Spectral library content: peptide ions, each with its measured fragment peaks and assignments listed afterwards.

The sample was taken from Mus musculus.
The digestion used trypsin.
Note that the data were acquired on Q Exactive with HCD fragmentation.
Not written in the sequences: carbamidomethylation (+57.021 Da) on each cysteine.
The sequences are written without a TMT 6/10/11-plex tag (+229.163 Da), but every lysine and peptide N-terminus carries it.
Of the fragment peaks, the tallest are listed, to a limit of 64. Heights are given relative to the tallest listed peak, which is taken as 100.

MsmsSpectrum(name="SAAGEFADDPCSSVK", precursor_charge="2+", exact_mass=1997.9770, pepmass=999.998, Mz=np.array([100.104,100.722,100.834,110.072,115.087,120.081,173.150,174.153,175.156,176.160,186.153,188.160,211.108,230.159,230.170,248.181,258.091,289.207,299.192,316.218,317.202,331.254,344.194,344.213,345.123,359.249,360.244,370.229,376.276,388.239,429.303,431.282,457.298,459.277,475.344,516.298,558.345,562.376,586.340,617.345,629.383,645.341,649.409,657.377,728.450,756.445,764.250,764.414,792.409,809.439,815.483,863.448,888.480,889.482,906.399,906.491,906.585,978.473,984.558,991.485,1021.518,1075.487,1093.500,1136.541]), h=np.array([3,4,2,4,3,6,4,4,6,10,4,13,2,2,100,4,7,10,4,4,34,2,2,27,2,2,16,4,62,36,10,12,16,28,21,14,5,16,45,19,4,49,15,42,5,24,2,6,19,5,2,8,4,5,2,95,2,22,10,6,10,4,46,4]), ann=["","","","","","imm(F)","","","","","","","","","intact tag","","PC internal","a1","","","b1","","","","PCS internal","y1-NH3","a2","b2-H2O","y1","b2","","a3","","b3","y2","b4","","y3","","a5","","b5","y4","","","","","a6","b6","y5","","b7","y6-H2O","","","y6","","b8","","p-NH3(2+)","y7","b9-H2O","b9","y8"])
Estimated confidence: firm

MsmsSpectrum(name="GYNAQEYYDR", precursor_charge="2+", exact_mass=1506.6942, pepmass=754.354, Mz=np.array([102.056,112.087,115.087,116.071,119.050,136.076,157.108,158.056,158.093,158.118,173.150,175.119,176.160,186.154,188.160,200.103,212.103,230.170,241.082,247.197,255.109,258.109,259.197,273.120,279.098,287.192,290.146,295.661,299.140,318.172,345.197,376.276,422.260,436.184,450.255,477.234,526.236,536.303,564.299,607.340,608.332,616.273,635.335,640.324,649.329,652.362,658.334,735.400,745.847,763.394,864.441,875.409,892.436,944.412,1027.504,1055.498,1058.456,1140.528,1278.538,1333.583,1334.569,1349.579,1350.577,1352.581]), h=np.array([4,10,4,12,5,57,4,4,13,4,3,100,5,4,11,4,3,55,4,8,3,5,7,13,5,19,5,3,6,6,4,7,13,7,15,4,5,7,36,11,7,20,21,3,46,10,27,7,4,24,9,4,33,7,4,6,5,4,4,8,6,4,20,19]), ann=["imm(E)","imm(R-NH3)","","","","imm(Y)","y1-H2O","","y1-NH3","","","y1","","","","AQ internal","","intact tag","","","","QE internal","a1","y2-NH3","YD internal","b1","y2","","","","","","a2","y3-NH3","b2","","","a3","b3","a4","","y4","b4","","","","","a5","p-NH3(2+)","b5","a6","b6-NH3","b6","y7","a7","b7","y8","","","b9","","","",""])
Estimated confidence: firm